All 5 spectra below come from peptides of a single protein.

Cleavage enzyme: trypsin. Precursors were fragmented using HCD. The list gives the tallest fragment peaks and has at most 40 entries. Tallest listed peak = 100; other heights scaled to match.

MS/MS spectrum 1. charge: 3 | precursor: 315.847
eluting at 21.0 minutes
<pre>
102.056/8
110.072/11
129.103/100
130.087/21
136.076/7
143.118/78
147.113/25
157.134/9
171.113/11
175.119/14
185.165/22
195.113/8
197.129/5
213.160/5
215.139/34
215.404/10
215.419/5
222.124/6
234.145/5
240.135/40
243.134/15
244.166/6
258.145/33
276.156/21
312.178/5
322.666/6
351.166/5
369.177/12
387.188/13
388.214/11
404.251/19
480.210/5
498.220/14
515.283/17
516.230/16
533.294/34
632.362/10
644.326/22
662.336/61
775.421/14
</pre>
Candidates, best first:
1) AVLEEKEK (confidence 99%)
Labelled peaks:
* 129.103 = y1-H2O
* 143.118 = a2
* 662.336 = y5
* 533.294 = y4
* 215.139 = int LE-CO
* 258.145 = y2-H2O
* 147.113 = y1
* 644.326 = y5-H2O
* 185.165 = int VL-CO
* 276.156 = y2
* 130.087 = y1-NH3
* 404.251 = y3
* 515.283 = y4-H2O
* 516.230 = int EEKE
* 243.134 = int LE
* 775.421 = y6
* 387.188 = int EEK
* 369.177 = int EEK-H2O
* 171.113 = b2
* 388.214 = y6++
* 102.056 = Imm-E
* 322.666 = y5-H2O++
* 213.160 = int VL

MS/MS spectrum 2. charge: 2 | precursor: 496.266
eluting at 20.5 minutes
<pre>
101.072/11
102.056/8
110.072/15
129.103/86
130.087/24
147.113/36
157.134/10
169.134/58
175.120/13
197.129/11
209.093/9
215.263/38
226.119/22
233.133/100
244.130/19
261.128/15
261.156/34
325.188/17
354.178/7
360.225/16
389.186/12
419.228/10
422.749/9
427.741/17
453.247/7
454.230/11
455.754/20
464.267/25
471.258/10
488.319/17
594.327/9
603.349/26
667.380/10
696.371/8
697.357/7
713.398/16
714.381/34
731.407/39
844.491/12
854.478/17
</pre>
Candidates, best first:
1) M[+15.9949]LQDKVNK (confidence 99%)
Labelled peaks:
* 233.133 = a2
* 129.103 = y1-H2O
* 731.407 = y6
* 147.113 = y1
* 714.381 = y6-NH3
* 261.156 = y2
* 603.349 = y5
* 464.267 = p-CH4SO++
* 130.087 = y1-NH3
* 244.130 = y2-NH3
* 325.188 = b3-CH4SO
* 488.319 = y4
* 360.225 = y3
* 713.398 = y6-H2O
* 261.128 = b2
* 844.491 = y7
* 389.186 = b3
* 197.129 = b2-CH4SO
* 101.072 = Imm-Q
* 667.380 = b6-CH4SO
* 471.258 = int QDKV
* 422.749 = y7++

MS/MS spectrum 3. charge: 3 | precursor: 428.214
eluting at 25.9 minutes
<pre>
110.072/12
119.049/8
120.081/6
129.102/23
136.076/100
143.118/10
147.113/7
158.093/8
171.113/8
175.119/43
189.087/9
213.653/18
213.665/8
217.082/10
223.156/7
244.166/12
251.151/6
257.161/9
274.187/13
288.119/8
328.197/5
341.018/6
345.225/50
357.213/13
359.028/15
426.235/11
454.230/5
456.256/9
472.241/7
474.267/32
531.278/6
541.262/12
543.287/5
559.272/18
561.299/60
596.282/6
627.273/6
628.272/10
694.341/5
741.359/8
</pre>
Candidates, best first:
1) KLDDSYSEAVR (confidence 99%)
Labelled peaks:
* 136.076 = Imm-Y
* 561.299 = y5
* 345.225 = y3
* 175.119 = y1
* 474.267 = y4
* 559.272 = b5
* 274.187 = y2
* 357.213 = b3
* 541.262 = b5-H2O
* 217.082 = int SE
* 143.118 = int AV-CO
* 189.087 = int SE-CO
* 257.161 = y2-NH3
* 456.256 = y4-H2O
* 171.113 = int AV
* 158.093 = y1-NH3
* 288.119 = int SEA
* 472.241 = b4
* 531.278 = a5
* 328.197 = y3-NH3
* 454.230 = b4-H2O
* 543.287 = y5-H2O

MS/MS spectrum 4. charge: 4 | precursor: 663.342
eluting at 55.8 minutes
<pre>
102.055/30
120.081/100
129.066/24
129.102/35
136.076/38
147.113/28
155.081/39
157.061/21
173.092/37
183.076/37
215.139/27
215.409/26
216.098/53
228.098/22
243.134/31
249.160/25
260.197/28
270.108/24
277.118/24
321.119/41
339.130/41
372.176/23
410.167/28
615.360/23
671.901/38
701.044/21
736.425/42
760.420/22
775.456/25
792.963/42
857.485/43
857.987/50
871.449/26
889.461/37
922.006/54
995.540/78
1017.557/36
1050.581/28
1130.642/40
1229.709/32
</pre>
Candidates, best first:
1) EASSASQFEELEIVLKEKENELK (confidence 99%)
Labelled peaks:
* 120.081 = Imm-F
* 995.540 = y16++
* 922.006 = y15++
* 216.098 = int SQ
* 857.987 = y14++ iso1
* 857.485 = y14++
* 736.425 = y12++
* 792.963 = y13++
* 1130.642 = y9
* 671.901 = y11++
* 889.461 = y7
* 183.076 = b2-H2O
* 173.092 = a2
* 1017.557 = y8
* 129.102 = y1-H2O
* 1229.709 = y10
* 243.134 = int EL
* 102.055 = a1
* 260.197 = y2
* 147.113 = y1
* 215.139 = int EL-CO
* 871.449 = y7-H2O
* 277.118 = int FE
* 270.108 = b3-H2O
* 372.176 = int EEL
* 615.360 = y10++
* 760.420 = y6

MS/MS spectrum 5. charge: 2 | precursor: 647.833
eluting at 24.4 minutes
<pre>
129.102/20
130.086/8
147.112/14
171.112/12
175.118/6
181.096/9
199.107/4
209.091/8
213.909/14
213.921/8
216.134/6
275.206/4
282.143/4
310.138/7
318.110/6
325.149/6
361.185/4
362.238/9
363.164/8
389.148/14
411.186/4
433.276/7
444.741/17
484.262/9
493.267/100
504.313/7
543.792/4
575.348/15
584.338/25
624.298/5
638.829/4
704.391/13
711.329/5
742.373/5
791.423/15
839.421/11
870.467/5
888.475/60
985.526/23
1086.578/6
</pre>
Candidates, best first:
1) [-17.0265]-QPTPPSEAAASKK (confidence 99%)
Labelled peaks:
* 493.267 = y10++
* 888.475 = y9
* 985.526 = y10
* 129.102 = y1-H2O
* 444.741 = y9++
* 791.423 = y8
* 575.348 = y6
* 147.112 = y1
* 704.391 = y7
* 171.112 = int PT-CO
* 362.238 = y3
* 181.096 = a2
* 484.262 = y10-H2O++
* 209.091 = b2
* 130.086 = y1-NH3
* 504.313 = y5
* 310.138 = b3
* 433.276 = y4
* 216.134 = int SK
* 1086.578 = y11
* 870.467 = y9-H2O
* 638.829 = p-H2O++
* 543.792 = y11++
* 199.107 = int PT
* 275.206 = y2
* 282.143 = a3
* 411.186 = int PPSE

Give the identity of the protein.
Kinectin (KTN1, Q86UP2, Homo sapiens).

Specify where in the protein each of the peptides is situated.
QPTPPSEAAASKK (151-163), AVLEEKEK (881-888), EASSASQFEELEIVLKEKENELK (921-943), MLQDKVNK (1049-1056), KLDDSYSEAVR (1240-1250).

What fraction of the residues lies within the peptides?
Coverage = 63/1357 residues = 5%.